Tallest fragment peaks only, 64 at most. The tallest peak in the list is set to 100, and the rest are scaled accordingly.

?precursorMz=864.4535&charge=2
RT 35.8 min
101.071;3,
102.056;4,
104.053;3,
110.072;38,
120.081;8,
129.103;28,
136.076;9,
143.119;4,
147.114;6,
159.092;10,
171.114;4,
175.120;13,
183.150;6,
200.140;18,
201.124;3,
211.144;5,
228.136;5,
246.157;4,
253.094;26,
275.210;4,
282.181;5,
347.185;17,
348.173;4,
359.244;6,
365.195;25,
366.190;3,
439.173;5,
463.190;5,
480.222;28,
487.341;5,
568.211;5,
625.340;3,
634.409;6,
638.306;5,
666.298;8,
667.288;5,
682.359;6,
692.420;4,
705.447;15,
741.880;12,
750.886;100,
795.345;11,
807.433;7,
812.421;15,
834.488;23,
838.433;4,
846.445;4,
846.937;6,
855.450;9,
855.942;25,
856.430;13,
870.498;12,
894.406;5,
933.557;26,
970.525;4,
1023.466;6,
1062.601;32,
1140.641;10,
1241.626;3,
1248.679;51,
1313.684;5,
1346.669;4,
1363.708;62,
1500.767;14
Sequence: NIHDWEVEAFKLAR (0.99)
Mods: none
Molecular formula: C79H118N22O22
Precursor error: +7.7 ppm
Share of listed intensity explained: 78%
Cleavages seen: 13 of 13
Protein: Phosphoenolpyruvate synthase (DVU_1833, Q72B07)
Matched peaks:
y1+ 175.120
y2+ 246.157
y3+ 359.244
y4+ 487.341
y5+ 634.409
y6+ 705.447
y7+ 834.488
y8+ 933.557
y9+ 1062.601
y10+ 1248.679
y11+ 1363.708
y11++ 682.359
y12+ 1500.767
y12++ 750.886
y13++ 807.433
b2+ 228.136
b3+ 365.195
b4+ 480.222
b5+ 666.298
b6+ 795.345
b7+ 894.406
b8+ 1023.466
b12++ 741.880
y11-NH3+ 1346.669
b3-H2O+ 347.185
b3-NH3+ 348.173
b4-NH3+ 463.190
a2+ 200.140
a5+ 638.306
precursor-H2O++ 855.450
precursor-NH3++ 855.942
internal HD 253.094
internal HDW 439.173
E immonium 102.056
H immonium 110.072
F immonium 120.081
W immonium 159.092

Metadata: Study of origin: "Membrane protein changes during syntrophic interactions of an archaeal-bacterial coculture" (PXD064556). Species listed for the study: Nitratidesulfovibrio vulgaris str. Hildenborough and Methanococcus maripaludis S2. Sample conditions: material: whole cells; medium: CCMA medium, anaerobic, 37 °C; time: stationary phase. Peptides were generated by digestion with trypsin. Note that the data were acquired on Orbitrap Exploris 480 with HCD fragmentation.